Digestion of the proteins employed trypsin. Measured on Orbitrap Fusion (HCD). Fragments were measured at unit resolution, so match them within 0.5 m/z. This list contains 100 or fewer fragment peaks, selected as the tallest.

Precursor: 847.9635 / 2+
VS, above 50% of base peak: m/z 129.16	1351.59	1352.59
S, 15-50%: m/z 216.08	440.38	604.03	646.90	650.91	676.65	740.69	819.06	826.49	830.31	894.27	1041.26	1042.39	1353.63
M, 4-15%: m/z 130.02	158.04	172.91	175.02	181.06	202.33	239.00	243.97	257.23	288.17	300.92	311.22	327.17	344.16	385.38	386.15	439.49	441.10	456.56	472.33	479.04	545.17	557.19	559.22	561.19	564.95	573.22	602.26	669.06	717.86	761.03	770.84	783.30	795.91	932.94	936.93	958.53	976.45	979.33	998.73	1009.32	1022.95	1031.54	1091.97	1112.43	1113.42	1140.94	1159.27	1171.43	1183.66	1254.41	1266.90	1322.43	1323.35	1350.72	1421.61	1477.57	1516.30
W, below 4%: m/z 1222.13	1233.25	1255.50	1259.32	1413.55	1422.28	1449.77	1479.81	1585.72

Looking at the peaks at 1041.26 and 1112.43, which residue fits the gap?
Taking the difference yields 71.17, in agreement with alanine (A), residue mass 71.04.

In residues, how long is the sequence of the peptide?
17 residues in total.

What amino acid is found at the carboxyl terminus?
R, arginine.

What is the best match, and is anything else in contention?
SQKPAAASQPAIEVAAR (0.99)

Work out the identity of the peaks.
158.04 (y1-17); 175.02 (y1); 216.08 (b2); 327.17 (b3-17); 344.16 (b3); 441.10 (b4); 545.17 (y5); 676.65 (y14(2+)); 740.69 (y15(2+)); 761.03 (b16(2+)); 826.49 (y8); 1041.26 (y10); 1112.43 (y11); 1113.42 (y11 isotope); 1183.66 (y12); 1254.41 (y13); 1255.50 (y13 isotope); 1350.72 (a14); 1351.59 (y14); 1352.59 (y14 isotope); 1421.61 (a15); 1449.77 (b15); 1479.81 (y15)

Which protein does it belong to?
Elongation factor 1-delta (eef1d, P29693), residues 99 to 115; it is shared, with other genes numbering 3.

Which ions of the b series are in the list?
b2, b3, b4, b15 and b16.